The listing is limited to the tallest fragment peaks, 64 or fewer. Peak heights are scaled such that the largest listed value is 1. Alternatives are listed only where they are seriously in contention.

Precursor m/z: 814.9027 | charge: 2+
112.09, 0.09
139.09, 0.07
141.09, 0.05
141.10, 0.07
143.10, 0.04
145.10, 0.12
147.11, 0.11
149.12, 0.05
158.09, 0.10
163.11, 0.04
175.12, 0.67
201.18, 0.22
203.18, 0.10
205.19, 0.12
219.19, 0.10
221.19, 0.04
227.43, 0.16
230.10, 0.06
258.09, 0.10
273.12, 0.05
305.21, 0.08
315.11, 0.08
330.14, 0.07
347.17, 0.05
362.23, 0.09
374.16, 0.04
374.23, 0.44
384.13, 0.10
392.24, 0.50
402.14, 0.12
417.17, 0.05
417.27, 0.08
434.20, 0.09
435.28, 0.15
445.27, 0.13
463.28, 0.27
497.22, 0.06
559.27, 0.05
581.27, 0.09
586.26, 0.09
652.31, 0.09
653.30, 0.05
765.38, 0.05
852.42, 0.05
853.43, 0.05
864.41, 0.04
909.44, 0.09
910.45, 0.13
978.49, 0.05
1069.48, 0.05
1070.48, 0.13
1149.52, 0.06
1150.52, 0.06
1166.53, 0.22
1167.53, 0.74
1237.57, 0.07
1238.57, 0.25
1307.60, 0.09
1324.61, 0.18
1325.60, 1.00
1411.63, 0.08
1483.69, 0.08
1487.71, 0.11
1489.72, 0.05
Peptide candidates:
1. [iTRAQ8plex]-SAPC[Carbamidomethyl]GSLAFSGDR (firm)
Mods: an iTRAQ 8-plex tag on the N-terminus and carbamidomethylation on C4 | Molecular formula: C61[13C]7H109N20[15N]O23S | Precursor error: -1.4 ppm | Matched intensity: 40% | Cleavages seen: 11 of 12 | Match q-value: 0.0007 | Observed mass: 1627.791 Da | Order not fixed by the main ion series: G11-D12
Peaks accounted for: y1 at 175.12 | y3 at 347.17 | y4 at 434.20 | y5 at 581.27 | y6 at 652.31 | y7 at 765.38 | y8 at 852.42 | y9 at 909.44 | y10 at 1069.48 | y11 at 1166.53 | y12 at 1237.57 | b1 at 392.24 | b2 at 463.28 | b6 at 864.41 | y1-NH3 at 158.09 | y2-NH3 at 273.12 | y3-NH3 at 330.14 | y4-NH3 at 417.17 | y11-NH3 at 1149.52 | b2-H2O at 445.27 | a2 at 435.28 | int PC[Carbamidomethyl]G at 315.11 | int PC[Carbamidomethyl]GS at 402.14 | int PC[Carbamidomethyl]GSLA at 586.26 | imm(R-NH3) at 112.09 | intact tag at 305.21 | y8 M+1 at 853.43 | y11-NH3 M+1 at 1150.52

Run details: The sample was prepared from Capra hircus. Experimental condition: strain: Anhui white goat; material: ovary; itraq mix: prepubertal and pubertal ovaries. Cleaved with trypsin. The instrument used was Q Exactive HF.